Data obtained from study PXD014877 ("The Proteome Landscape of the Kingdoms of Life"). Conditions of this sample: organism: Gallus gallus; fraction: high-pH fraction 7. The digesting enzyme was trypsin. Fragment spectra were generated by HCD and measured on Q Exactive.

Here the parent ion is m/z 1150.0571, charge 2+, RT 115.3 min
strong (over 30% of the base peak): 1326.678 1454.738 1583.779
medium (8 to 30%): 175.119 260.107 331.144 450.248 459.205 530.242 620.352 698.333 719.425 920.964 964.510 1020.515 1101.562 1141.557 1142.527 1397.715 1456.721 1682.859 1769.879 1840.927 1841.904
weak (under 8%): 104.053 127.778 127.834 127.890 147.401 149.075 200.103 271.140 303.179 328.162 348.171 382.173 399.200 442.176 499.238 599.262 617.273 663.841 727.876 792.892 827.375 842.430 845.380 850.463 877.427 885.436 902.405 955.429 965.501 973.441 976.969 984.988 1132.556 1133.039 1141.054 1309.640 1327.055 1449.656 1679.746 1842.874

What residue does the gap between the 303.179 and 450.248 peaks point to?
For a gap of 147.069, the match is phenylalanine (F), with residue mass 147.068.

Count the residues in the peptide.
The peptide has 21 residues.

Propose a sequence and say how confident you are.
MQAQASVEGAPQHNMVGLFQR
Conf.: 99%

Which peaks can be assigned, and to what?
175.12  y1
303.18  y2
450.25  y3
620.35  y5
719.43  y6
850.46  y7
964.51  y8
1101.56  y9
1326.68  y11
663.84  y11²⁺
1397.72  y12
1454.74  y13
727.88  y13²⁺
1583.78  y14
1682.86  y15
1769.88  y16
885.44  y16²⁺
1840.93  y17
920.96  y17²⁺
984.99  y18²⁺
1020.52  y19²⁺
260.11  b2
331.14  b3
459.21  b4
530.24  b5
617.27  b6
845.38  b8
902.41  b9
973.44  b10
1449.66  b14
1679.75  b16
1309.64  y11-NH3
442.18  b4-NH3
599.26  b6-H2O
698.33  b7-H2O
827.38  b8-H2O
955.43  b10-H2O
1141.05  precursor-H2O²⁺
1141.56  precursor-NH3²⁺
200.10  QA internal
271.14  AQA internal
328.16  QAQ internal
399.20  QAQA internal
104.05  M immonium